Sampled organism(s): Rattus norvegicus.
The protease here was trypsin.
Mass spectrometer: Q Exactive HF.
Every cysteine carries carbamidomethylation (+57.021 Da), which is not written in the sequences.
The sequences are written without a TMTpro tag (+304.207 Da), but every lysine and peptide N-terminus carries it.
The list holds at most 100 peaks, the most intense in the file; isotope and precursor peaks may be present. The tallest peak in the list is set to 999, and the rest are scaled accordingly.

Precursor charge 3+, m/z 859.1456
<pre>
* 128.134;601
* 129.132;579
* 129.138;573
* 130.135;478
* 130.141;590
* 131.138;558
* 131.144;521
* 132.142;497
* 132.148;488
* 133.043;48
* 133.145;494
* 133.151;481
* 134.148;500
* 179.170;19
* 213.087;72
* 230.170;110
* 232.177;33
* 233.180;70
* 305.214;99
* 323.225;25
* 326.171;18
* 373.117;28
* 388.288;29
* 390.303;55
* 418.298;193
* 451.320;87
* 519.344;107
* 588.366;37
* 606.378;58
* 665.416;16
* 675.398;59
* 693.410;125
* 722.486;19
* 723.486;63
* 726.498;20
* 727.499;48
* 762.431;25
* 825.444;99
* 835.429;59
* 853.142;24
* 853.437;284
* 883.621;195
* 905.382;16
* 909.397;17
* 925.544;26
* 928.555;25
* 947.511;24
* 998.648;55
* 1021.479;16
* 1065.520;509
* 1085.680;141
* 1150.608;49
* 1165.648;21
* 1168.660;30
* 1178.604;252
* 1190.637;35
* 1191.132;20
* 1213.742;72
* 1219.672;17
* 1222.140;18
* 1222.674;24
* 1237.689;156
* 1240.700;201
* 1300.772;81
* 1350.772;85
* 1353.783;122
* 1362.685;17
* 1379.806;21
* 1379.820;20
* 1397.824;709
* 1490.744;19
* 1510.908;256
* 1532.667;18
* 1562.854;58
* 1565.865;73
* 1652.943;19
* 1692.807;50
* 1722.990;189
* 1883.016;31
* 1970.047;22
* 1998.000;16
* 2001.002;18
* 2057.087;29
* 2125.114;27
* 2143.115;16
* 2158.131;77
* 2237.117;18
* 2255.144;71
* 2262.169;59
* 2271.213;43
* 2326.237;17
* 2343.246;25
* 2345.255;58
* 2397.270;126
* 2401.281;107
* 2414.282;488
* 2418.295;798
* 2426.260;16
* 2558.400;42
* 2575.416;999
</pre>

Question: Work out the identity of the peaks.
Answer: 451.320 = y(1) +K; 883.621 = y(2) +K; 998.648 = y(3) +D; 1085.680 = y(4) +S; 1213.742 = y(5) +Q; 1300.772 = y(6) +S; 1397.824 = y(7) +P; 1510.908 = y(8) +L; 1722.990 = y(10) +PD; 1883.016 = y(11) +C; 1970.047 = y(12) +S; 2057.087 = y(13) +S; 2158.131 = y(14) +T; 418.298 = b(1) +L; 519.344 = b(2) +T; 606.378 = b(3) +S; 693.410 = b(4) +S; 853.437 = b(5) +C; 1065.520 = b(7) +PD; 1178.604 = b(8) +L; 1362.685 = b(10) +PS; 1490.744 = b(11) +Q; 1692.807 = b(13) +SD; 2125.114 = b(14) +K; 1379.820 = y(7)-H2O; 588.366 = b(3)-H2O; 675.398 = b(4)-H2O; 835.429 = b(5)-H2O; 390.303 = a(1); 665.416 = a(4); 825.444 = a(5); 1150.608 = a(8); 853.142 = precursor-H2O^3+; 2575.416 = precursor; 213.087 = internal PD; 326.171 = internal PDL; 373.117 = internal CPD; 947.511 = internal PSQSDK; 133.043 = imm C(cam); 305.214 = whole tag; 128.134 = tag reporter; 129.132 = tag reporter; 129.138 = tag reporter; 130.135 = tag reporter; 130.141 = tag reporter; 131.138 = tag reporter; 131.144 = tag reporter; 132.142 = tag reporter; 132.148 = tag reporter; 133.145 = tag reporter; 133.151 = tag reporter; 134.148 = tag reporter

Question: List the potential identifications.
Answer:
1) LTSSCPDLPSQSDKK	high, 99%